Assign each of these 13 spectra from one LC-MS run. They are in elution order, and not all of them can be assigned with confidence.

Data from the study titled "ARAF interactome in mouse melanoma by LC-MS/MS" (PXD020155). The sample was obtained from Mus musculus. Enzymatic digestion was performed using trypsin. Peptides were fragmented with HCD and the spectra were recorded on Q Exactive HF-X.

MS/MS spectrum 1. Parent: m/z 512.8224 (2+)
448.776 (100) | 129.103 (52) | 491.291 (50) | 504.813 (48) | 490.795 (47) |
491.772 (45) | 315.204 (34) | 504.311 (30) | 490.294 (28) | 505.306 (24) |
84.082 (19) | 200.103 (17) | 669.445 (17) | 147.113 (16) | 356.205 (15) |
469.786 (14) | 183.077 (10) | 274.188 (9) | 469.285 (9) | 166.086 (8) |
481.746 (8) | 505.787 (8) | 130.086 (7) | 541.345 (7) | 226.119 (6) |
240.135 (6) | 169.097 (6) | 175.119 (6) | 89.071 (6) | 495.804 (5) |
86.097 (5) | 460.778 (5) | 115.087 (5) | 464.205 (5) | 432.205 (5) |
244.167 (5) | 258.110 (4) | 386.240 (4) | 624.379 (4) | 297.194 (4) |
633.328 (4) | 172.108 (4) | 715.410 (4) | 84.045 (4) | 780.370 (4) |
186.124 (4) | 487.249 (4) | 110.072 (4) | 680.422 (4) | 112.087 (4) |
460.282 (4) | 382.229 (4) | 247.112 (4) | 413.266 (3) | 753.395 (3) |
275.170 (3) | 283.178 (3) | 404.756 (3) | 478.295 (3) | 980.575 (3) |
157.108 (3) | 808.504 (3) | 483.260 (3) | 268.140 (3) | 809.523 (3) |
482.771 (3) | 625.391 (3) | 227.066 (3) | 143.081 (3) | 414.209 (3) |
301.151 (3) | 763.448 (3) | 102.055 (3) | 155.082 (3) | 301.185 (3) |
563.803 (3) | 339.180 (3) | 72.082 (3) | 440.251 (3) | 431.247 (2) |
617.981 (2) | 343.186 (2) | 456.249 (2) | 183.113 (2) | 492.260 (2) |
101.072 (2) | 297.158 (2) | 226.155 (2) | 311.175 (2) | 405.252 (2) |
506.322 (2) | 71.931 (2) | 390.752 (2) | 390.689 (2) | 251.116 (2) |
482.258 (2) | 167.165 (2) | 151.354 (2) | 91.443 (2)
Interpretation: RALQRVPGK
Confidence: 25%
Next best: RAQLRVPGK, probability 10%; none of these, probability 65%
These differ by one swap of neighbours.
Precursor neutral mass: 1023.630 Da
Assigned peaks for the leading candidate:
72.082	immonium V
84.045	immonium Q-NH3
84.082	immonium K-NH3
86.097	immonium L/I
101.072	immonium Q
112.087	immonium R-NH3
129.103	y1-H2O
130.086	y1-NH3
147.113	y1
186.124	y2-H2O
283.178	y3-H2O
301.185	y3
469.285	b4
504.311	precursor-NH3²⁺
625.391	b5

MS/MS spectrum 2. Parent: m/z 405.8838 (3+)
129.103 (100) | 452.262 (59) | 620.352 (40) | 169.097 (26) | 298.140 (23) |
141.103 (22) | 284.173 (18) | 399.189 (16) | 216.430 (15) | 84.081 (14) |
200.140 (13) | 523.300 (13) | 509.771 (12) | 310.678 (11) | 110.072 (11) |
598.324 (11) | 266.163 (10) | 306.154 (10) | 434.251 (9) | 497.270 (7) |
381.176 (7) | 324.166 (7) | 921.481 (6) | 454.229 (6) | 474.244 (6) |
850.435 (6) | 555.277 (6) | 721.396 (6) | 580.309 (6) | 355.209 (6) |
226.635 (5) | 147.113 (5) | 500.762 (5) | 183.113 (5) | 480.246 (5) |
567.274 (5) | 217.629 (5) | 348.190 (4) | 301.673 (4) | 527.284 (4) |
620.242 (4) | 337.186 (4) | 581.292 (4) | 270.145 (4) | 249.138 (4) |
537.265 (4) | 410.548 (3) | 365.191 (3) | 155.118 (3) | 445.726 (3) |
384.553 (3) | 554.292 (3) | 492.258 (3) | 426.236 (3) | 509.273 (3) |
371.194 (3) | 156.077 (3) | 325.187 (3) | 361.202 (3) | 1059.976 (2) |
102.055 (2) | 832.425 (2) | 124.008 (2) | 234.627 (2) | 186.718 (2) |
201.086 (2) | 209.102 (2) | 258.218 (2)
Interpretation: none found
Precursor neutral mass: 1214.630 Da
Part of the spectrum fits: AKPAETPAPAHK/3 at m/z 406.56, with y1 147.113, b2 200.140, y2 284.173, y3 355.209, y4 452.262, b5 497.270, y5 523.300, y6 620.352, y7 721.396, y9 921.481

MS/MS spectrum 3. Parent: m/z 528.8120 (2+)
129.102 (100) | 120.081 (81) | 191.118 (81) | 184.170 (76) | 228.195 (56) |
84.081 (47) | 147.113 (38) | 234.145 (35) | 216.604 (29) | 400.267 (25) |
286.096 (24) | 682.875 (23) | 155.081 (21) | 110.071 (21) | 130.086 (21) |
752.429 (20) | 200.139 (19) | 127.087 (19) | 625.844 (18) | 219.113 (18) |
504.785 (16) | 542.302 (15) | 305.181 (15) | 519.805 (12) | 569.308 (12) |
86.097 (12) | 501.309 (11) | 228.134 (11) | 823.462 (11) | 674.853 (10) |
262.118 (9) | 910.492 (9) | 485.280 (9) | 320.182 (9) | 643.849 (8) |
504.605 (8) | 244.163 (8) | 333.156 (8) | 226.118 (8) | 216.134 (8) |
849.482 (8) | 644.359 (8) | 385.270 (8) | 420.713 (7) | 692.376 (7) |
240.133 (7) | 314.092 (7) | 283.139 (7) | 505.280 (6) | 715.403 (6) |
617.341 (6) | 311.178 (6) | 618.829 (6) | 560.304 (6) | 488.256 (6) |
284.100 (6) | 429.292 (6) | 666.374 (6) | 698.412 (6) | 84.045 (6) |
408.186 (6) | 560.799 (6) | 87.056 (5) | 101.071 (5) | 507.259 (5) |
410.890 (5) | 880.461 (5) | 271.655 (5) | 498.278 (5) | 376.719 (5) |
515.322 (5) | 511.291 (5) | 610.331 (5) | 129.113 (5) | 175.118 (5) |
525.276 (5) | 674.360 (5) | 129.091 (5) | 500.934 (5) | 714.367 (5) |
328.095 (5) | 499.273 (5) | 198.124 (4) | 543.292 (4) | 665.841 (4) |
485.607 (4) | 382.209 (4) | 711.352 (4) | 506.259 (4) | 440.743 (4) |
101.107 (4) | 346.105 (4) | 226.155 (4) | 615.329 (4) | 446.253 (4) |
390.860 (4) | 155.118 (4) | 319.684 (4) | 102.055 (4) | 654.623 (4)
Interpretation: RVQGTPLASK
Confidence: 60%
Next best: none of these, probability 40%
Precursor neutral mass: 1055.609 Da
Assigned peaks:
84.045	immonium Q-NH3
84.081	immonium K-NH3
86.097	immonium L/I
101.071	immonium Q
101.107	immonium K
129.102	y1-H2O
129.113	a1
130.086	y1-NH3
147.113	y1
216.134	y2-H2O
234.145	y2
271.655	b5²⁺
305.181	y3
311.178	b6-H2O²⁺
320.182	b6²⁺
376.719	b7²⁺
515.322	y5
519.805	precursor-H2O²⁺
525.276	b5-NH3
542.302	b5
752.429	b7
823.462	b8

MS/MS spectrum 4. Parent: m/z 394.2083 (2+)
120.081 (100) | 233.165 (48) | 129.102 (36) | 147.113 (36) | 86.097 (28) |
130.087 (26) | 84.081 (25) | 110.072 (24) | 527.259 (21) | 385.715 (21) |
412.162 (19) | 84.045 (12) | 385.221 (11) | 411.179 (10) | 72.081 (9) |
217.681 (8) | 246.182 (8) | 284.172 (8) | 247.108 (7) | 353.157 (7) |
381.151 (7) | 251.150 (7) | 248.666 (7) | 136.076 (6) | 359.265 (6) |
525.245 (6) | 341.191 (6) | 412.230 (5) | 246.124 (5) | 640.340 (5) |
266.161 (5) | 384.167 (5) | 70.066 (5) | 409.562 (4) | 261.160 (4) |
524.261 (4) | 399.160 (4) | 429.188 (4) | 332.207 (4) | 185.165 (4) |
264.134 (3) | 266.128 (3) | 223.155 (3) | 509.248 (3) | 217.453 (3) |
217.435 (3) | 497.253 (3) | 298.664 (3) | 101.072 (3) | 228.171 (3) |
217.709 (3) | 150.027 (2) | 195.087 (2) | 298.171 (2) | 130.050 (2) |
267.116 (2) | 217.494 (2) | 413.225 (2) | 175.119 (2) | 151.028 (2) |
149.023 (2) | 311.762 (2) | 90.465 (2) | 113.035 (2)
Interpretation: FLDAGHK
Confidence: 95%
From protein: Protein disulfide-isomerase A3 (Pdia3, P27773) | Protein positions: 290-296 | Protein's organism: Mus musculus | Precursor neutral mass: 786.402 Da
Assigned peaks:
84.081	immonium K-NH3
86.097	immonium L/I
110.072	immonium H
120.081	immonium F
129.102	y1-H2O
130.087	y1-NH3
147.113	y1
195.087	internal GH
233.165	a2
261.160	b2
264.134	y5²⁺
266.128	internal AGH
266.161	y2-H2O
284.172	y2
341.191	y3
381.151	internal DAGH
412.230	y4
509.248	y5-H2O
527.259	y5
640.340	y6

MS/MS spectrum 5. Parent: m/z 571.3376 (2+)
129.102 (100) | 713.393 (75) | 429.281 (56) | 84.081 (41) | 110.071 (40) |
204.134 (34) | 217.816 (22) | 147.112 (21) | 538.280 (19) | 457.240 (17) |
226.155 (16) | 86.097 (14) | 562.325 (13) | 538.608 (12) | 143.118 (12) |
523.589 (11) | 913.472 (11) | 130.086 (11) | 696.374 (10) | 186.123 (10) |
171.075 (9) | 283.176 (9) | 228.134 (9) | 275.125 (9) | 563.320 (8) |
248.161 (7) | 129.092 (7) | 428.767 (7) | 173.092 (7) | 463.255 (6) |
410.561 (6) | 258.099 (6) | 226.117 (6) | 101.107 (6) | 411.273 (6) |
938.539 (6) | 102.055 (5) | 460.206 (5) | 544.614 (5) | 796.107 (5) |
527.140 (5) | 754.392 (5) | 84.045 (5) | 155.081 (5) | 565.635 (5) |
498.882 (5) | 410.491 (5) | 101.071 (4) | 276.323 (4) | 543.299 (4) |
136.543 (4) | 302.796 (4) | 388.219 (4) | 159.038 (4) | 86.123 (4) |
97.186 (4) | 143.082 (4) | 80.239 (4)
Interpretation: QSLRLDPKGK
Confidence: 65%
Next best: none of these, probability 35%
Precursor neutral mass: 1140.661 Da
Assigned peaks:
84.045	immonium Q-NH3
84.081	immonium K-NH3
86.097	immonium L/I
101.071	a1
101.107	immonium K
129.102	y1-H2O
130.086	y1-NH3
147.112	y1
186.123	y2-H2O
204.134	y2
283.176	internal PKG
411.273	y4-H2O
429.281	y4
713.393	b6
938.539	b8

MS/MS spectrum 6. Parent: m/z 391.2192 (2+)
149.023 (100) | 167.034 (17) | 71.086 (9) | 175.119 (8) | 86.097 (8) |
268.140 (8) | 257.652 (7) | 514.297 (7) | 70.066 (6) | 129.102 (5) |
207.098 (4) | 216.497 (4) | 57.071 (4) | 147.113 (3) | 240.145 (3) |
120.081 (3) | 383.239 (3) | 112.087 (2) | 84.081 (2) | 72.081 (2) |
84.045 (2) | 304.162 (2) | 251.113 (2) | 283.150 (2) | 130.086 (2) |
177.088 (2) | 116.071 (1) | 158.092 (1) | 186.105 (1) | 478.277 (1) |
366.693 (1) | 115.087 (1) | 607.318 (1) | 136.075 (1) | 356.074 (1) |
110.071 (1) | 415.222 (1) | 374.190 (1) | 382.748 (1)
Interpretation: no peptide assigned
Precursor neutral mass: 780.424 Da

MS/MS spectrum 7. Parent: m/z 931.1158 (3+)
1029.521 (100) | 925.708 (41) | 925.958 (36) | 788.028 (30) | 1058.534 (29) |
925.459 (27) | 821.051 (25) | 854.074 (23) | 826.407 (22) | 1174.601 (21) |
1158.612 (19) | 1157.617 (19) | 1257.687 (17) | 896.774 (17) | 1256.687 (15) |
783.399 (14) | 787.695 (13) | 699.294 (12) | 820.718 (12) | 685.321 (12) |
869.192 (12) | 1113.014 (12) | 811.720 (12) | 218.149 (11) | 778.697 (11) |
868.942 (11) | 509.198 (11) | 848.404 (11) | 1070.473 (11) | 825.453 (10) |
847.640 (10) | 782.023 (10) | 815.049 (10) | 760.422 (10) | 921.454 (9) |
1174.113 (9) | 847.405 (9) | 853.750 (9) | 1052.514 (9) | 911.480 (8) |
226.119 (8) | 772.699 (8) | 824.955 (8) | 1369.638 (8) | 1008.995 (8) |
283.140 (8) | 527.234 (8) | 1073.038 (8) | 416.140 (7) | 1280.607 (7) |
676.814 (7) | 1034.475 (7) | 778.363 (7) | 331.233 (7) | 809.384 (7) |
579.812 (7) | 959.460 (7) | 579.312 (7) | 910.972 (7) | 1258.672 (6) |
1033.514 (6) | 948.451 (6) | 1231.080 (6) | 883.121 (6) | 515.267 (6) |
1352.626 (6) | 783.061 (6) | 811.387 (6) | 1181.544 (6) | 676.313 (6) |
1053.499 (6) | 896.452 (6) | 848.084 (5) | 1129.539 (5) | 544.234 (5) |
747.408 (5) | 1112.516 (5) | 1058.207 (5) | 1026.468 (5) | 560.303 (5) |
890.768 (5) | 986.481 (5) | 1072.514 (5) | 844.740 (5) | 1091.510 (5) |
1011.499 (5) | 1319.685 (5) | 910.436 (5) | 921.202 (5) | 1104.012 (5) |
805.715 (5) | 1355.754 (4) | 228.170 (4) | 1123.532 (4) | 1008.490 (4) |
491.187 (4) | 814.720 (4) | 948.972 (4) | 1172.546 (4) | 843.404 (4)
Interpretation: no confident match
Precursor neutral mass: 2790.326 Da

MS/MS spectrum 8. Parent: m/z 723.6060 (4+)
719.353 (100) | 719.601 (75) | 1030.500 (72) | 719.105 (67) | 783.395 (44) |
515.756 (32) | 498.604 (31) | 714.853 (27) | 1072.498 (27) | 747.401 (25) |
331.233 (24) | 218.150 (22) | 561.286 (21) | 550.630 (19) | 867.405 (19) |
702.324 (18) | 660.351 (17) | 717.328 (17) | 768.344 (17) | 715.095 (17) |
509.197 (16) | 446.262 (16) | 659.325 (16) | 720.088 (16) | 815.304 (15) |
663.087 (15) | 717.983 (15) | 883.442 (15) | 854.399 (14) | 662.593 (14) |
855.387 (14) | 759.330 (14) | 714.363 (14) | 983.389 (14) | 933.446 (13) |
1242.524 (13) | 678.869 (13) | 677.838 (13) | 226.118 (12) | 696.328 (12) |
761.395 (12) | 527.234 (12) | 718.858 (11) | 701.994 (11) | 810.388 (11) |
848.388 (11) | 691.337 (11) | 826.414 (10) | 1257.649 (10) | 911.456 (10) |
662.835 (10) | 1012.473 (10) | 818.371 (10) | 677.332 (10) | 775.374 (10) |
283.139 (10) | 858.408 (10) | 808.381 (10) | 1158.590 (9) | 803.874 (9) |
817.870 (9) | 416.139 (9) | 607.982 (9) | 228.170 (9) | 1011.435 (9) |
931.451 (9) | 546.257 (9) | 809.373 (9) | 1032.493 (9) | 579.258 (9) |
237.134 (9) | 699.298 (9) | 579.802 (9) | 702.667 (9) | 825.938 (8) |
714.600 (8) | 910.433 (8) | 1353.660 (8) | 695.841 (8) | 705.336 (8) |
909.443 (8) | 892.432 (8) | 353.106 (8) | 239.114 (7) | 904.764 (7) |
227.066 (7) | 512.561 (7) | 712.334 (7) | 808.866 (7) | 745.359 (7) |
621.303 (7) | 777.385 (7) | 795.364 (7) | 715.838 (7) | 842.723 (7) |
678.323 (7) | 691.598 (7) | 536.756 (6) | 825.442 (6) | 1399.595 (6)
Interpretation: no peptide assigned
Precursor neutral mass: 2890.395 Da

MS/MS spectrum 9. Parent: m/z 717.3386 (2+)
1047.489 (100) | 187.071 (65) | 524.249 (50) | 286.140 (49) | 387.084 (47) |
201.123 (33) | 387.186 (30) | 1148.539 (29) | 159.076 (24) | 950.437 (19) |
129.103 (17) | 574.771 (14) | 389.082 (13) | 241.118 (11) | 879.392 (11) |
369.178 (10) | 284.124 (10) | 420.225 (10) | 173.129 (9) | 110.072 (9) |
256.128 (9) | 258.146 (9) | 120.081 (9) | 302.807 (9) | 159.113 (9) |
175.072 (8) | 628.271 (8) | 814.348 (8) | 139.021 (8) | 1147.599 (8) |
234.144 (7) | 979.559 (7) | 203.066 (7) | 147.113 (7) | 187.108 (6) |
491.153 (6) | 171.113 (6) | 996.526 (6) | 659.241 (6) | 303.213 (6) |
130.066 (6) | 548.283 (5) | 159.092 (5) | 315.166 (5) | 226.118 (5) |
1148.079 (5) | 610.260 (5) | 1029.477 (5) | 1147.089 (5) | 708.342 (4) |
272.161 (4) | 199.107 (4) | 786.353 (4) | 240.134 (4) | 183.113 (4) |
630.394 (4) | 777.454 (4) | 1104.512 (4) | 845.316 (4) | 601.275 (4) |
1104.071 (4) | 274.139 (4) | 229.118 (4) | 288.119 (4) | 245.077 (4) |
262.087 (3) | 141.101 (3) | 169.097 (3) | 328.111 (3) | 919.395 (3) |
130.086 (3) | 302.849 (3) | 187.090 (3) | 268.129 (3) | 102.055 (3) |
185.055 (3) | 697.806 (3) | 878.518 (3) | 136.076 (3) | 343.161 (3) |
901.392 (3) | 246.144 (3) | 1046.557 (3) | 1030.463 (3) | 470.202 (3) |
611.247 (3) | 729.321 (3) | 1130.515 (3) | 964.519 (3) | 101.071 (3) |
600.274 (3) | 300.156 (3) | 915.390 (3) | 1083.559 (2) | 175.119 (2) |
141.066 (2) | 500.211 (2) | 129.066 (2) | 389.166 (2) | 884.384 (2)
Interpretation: no confident match
Precursor neutral mass: 1432.663 Da

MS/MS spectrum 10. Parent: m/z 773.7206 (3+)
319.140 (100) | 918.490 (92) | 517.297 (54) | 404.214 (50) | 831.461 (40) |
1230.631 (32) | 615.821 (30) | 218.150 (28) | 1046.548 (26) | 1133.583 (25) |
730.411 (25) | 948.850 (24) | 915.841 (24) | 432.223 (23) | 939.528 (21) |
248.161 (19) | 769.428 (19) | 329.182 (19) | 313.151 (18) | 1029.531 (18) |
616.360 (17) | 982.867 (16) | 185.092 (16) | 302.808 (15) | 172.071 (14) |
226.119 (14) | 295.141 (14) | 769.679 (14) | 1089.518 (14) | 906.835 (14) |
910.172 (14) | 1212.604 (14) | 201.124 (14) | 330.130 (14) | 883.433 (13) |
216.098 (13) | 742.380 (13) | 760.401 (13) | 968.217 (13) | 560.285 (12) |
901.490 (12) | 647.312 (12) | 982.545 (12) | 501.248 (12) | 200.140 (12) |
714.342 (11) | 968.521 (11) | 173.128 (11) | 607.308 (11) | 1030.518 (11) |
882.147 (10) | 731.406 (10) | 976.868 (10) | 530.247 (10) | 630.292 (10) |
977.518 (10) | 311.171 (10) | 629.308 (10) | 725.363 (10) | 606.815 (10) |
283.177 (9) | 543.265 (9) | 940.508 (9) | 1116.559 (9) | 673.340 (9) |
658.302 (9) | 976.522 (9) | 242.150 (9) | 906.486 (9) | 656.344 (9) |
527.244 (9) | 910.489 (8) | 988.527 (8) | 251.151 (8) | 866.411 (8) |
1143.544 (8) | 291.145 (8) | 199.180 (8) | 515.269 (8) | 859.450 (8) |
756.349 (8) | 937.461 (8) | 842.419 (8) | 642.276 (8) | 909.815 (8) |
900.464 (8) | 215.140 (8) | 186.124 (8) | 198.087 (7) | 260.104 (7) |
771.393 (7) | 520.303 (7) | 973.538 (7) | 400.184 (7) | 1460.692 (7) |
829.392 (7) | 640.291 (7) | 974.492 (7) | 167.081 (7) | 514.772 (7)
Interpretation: no reliable match
Precursor neutral mass: 2318.140 Da

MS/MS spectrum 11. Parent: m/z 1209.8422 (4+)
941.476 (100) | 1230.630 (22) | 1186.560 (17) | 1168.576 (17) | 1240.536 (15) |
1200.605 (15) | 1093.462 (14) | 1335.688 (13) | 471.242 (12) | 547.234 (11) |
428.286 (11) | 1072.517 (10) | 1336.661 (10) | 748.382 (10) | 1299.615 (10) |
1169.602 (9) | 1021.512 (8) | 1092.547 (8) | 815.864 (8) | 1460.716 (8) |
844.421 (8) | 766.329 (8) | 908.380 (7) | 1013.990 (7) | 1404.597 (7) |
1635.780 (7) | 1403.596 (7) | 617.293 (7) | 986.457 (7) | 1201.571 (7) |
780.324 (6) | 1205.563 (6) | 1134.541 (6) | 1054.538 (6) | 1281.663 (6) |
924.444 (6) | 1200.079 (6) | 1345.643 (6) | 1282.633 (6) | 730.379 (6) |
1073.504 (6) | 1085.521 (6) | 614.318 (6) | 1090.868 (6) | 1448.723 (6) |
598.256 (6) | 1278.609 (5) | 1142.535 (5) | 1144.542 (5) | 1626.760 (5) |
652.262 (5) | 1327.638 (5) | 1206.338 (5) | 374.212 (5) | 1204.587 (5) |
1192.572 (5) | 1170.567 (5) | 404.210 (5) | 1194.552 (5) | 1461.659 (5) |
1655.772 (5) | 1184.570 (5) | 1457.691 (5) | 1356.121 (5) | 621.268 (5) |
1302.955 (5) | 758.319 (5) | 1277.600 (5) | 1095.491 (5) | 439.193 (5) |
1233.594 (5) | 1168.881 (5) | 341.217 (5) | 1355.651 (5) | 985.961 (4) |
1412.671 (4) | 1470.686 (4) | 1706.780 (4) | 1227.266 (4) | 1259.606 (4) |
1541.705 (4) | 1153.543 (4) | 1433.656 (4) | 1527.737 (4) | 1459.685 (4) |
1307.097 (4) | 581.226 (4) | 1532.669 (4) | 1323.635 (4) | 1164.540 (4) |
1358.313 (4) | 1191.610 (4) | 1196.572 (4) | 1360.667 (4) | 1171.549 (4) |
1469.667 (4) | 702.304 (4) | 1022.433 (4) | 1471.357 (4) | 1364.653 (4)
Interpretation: none found
Precursor neutral mass: 4835.340 Da

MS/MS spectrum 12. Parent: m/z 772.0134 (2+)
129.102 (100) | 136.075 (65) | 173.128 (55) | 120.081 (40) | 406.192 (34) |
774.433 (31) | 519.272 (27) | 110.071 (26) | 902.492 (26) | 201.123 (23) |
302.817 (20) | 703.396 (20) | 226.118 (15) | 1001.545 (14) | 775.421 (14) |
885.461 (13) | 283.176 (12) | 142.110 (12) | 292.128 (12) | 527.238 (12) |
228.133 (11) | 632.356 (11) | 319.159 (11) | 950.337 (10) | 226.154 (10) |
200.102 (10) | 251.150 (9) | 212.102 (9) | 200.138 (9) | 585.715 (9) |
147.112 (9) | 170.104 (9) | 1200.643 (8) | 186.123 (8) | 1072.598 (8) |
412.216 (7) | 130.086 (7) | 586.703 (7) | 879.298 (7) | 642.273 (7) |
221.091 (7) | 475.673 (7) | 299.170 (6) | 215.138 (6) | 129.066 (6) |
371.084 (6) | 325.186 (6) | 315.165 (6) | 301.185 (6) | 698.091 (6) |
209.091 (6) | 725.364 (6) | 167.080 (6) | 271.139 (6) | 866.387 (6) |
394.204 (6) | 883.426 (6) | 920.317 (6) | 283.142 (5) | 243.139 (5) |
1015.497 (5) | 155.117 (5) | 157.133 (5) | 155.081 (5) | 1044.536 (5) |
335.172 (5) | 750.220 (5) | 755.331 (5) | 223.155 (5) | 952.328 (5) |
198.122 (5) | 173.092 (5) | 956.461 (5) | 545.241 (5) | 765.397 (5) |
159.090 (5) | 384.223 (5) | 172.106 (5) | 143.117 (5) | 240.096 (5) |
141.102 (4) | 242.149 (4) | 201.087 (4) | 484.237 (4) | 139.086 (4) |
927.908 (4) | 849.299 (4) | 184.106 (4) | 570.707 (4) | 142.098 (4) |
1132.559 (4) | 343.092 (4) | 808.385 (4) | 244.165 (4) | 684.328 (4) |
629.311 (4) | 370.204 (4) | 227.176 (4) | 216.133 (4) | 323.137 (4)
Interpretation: none found
Precursor neutral mass: 1542.012 Da

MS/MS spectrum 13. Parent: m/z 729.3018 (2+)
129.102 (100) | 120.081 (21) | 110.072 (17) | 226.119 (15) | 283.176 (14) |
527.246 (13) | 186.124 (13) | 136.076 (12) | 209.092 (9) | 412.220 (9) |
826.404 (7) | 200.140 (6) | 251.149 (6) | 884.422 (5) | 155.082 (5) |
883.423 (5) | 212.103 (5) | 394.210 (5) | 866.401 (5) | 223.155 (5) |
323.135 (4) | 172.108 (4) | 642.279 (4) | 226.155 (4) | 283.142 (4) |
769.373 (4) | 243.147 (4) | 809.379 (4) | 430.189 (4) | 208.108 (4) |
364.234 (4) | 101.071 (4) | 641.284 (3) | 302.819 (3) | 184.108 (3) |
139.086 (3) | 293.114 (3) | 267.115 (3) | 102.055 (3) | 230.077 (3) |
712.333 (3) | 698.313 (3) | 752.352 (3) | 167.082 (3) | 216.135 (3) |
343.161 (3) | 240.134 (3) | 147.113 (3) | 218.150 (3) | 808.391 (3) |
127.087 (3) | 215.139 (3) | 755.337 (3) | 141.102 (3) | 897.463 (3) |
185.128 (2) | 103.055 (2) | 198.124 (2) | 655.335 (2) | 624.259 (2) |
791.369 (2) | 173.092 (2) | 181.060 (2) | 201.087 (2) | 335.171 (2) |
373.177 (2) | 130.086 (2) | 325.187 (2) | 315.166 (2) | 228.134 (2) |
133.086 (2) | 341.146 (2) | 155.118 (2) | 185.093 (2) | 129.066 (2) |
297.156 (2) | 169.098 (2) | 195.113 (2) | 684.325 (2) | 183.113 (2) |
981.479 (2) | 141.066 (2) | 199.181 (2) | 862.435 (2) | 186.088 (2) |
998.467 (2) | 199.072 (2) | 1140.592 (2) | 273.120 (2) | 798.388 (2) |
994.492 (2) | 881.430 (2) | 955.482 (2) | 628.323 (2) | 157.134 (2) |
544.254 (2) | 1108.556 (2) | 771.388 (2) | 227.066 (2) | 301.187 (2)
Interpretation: no confident match
Precursor neutral mass: 1456.589 Da